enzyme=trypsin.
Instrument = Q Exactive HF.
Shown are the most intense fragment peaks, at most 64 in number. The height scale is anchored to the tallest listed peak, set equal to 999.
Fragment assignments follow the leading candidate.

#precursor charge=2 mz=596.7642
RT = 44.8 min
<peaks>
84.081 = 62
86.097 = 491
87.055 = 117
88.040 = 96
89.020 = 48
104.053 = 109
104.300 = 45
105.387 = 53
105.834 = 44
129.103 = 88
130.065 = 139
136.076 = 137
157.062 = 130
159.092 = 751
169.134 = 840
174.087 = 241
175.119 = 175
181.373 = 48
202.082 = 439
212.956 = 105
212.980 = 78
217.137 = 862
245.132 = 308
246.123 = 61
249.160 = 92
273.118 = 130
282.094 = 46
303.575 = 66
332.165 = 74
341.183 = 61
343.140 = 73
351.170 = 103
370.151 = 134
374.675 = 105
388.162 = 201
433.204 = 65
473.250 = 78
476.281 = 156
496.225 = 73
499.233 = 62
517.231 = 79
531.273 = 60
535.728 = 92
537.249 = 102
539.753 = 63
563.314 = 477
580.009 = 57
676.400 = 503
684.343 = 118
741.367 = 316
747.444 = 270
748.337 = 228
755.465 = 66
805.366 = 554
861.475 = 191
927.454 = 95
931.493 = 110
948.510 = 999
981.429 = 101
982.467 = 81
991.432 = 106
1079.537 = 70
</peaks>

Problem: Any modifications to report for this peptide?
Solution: Yep: oxidation on M9.

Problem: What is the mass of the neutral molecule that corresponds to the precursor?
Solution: 1191.514 Da [(m/z − 1.00728) × 2].

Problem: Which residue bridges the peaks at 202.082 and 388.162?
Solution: Gap: 186.080 | Match: tryptophan (W) | Residue mass: 186.079

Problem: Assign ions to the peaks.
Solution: [(351.170, "y3 +GM[+15.9949]K"), (537.249, "y4 +W"), (748.337, "y6 +PN"), (374.675, "y6^2+"), (805.366, "y7 +G"), (991.432, "y8 +W"), (496.225, "y8^2+"), (202.082, "b2 +NS"), (388.162, "b3 +W"), (129.103, "y1-H2O"), (473.250, "y4-CH4SO"), (684.343, "y6-CH4SO"), (741.367, "y7-CH4SO"), (370.151, "b3-H2O"), (87.055, "a1"), (174.087, "a2"), (84.081, "immonium K-NH3"), (104.053, "immonium M"), (159.092, "immonium W")]

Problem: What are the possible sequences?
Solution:
- NSWGPNWGM[+15.9949]K (99%)
Probable co-eluting peptide: LMSNALSTVTR (2+), giving y1 175.119, b2 245.132, b3 332.165, y4 476.281, y5 563.314, y6 676.400, y8 861.475, y9 948.510